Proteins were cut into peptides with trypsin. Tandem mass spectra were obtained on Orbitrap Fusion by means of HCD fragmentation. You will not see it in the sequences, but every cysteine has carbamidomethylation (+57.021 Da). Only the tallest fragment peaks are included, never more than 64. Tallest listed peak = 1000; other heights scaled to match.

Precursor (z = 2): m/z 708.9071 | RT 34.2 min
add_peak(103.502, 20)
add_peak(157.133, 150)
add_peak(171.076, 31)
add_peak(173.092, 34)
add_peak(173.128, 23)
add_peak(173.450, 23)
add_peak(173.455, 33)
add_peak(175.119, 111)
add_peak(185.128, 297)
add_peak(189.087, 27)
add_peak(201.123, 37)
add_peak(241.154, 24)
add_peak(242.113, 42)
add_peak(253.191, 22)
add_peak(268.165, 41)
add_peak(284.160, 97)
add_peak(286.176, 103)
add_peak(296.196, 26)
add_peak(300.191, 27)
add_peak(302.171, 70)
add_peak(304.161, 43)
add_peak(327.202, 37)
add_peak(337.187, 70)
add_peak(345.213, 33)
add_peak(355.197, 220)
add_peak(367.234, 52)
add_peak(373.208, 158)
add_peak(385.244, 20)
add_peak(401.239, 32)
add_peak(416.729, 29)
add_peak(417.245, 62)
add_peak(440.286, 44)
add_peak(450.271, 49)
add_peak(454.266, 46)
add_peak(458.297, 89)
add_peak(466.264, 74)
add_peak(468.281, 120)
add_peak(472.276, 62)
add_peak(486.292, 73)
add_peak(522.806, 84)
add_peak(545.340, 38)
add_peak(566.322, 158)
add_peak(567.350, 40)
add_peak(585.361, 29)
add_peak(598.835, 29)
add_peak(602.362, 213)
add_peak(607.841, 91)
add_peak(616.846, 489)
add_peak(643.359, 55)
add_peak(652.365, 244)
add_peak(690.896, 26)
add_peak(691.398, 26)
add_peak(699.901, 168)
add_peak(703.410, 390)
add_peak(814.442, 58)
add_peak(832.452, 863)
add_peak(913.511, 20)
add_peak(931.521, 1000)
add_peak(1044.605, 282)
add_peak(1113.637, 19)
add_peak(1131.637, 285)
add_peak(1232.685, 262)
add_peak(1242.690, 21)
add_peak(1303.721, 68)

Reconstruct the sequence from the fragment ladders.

The precursor sits at m/z 708.9071 with charge 2+, so the neutral mass is 1415.800 Da.

Take water plus a proton (19.018) as the start and read the y series from the C-terminus:
y1 175.119: +156.101 = R
y2 304.161: +129.042 = E
y3 417.245: +113.084 = L/I
y4 545.340: +128.095 = K
y5 602.362: +57.022 = G
y6 703.410: +101.048 = T
y7 832.452: +129.042 = E
y8 931.521: +99.069 = V
y9 1044.605: +113.084 = L/I
y10 1131.637: +87.032 = S
y11 1232.685: +101.048 = T
y12 1303.721: +71.036 = A
MH+ - last y ion: 113.09 = L/I

Reading the b ions from the N-terminus, with a proton (1.007) as the start:
b2 185.128: +184.121 = a gap, perhaps A + L/I
b3 286.176: +101.048 = T
b4 373.208: +87.032 = S
b5 486.292: +113.084 = L/I
b6 585.361: +99.069 = V
b ion 1242.690: +657.329 = a stretch of undetermined residues
From the last b ion up to MH+ less water: 156.11 = R

matched_peptide = IATSLVETGKIER; calculated_mass = 1415.798 Da. The steps do not tell L from I, so the letters chosen there are not shown by the ladders.

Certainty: confident
What each peak is:
175.119 → y1 +R
304.161 → y2 +E
417.245 → y3 +I
545.340 → y4 +K
602.362 → y5 +G
703.410 → y6 +T
832.452 → y7 +E
416.729 → y7^2
931.521 → y8 +V
466.264 → y8^2
1044.605 → y9 +L
522.806 → y9^2
1131.637 → y10 +S
566.322 → y10^2
1232.685 → y11 +T
616.846 → y11^2
1303.721 → y12 +A
652.365 → y12^2
185.128 → b2 +IA
286.176 → b3 +T
373.208 → b4 +S
486.292 → b5 +L
585.361 → b6 +V
1242.690 → b12
814.442 → y7-H2O
913.511 → y8-H2O
607.841 → y11-H2O^2
643.359 → y12-H2O^2
268.165 → b3-H2O
355.197 → b4-H2O
468.281 → b5-H2O
567.350 → b6-H2O
157.133 → a2
345.213 → a4
458.297 → a5
699.901 → prec-H2O^2
171.076 → internal-TS-H2O
173.092 → internal-AT
173.128 → internal-SL-CO
189.087 → internal-TS
201.123 → internal-SL
284.160 → internal-TSL-H2O
300.191 → internal-SLV
302.171 → internal-TSL
401.239 → internal-TSLV